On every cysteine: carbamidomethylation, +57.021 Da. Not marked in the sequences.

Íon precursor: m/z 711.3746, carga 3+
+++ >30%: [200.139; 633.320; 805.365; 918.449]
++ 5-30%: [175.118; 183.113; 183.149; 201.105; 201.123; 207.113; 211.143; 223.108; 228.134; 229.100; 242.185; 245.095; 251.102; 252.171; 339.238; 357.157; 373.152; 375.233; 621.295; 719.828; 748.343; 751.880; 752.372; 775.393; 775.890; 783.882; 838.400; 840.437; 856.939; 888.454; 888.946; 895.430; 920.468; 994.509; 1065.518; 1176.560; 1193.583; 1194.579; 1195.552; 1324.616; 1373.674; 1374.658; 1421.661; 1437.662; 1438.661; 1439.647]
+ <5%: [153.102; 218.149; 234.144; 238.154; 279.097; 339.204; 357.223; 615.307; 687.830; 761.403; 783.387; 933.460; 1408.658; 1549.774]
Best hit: NLKPIKPM(ox)Q(deam)FLGDEETVR
Reliability: tentative, 45%
Runners-up: NLKPIKPM(ox)QFLGDEETVR via the M+1 peak [tentative, 45%]
Organism: Homo sapiens
Observed mass: 2131.102 Da
Assigned peaks, assuming the first:
  805.365 y7
  918.449 y8
  633.320 y5
  200.139 a2
  1374.658 y12-CH4SO
  1065.518 y9
  183.149 internal PI-CO
  1438.661 y12
  339.238 internal LKP
  888.946 y15++
  748.343 y6
  201.123 internal TV
  375.233 y3
  242.185 internal LK
  175.118 y1
  211.143 internal PI
  183.113 internal TV-H2O
  228.134 b2
  719.828 y12++
  783.882 y13++
  1176.560 y10-H2O
  751.880 y13-CH4SO++
  245.095 internal PM(ox)
  856.939 y15-CH4SO++
  339.204 b3-NH3
  615.307 y5-H2O
  687.830 y12-CH4SO++
  357.223 y3-H2O

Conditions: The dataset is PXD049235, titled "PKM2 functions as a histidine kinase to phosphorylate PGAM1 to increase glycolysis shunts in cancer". Sample origin: Homo sapiens. Conditions of this sample: strain: A549; material: cells; extract: PGAM1 immunoprecipitate, in-gel digest. Proteins were subjected to digestion with trypsin. Spectra were recorded on Q Exactive HF using HCD fragmentation.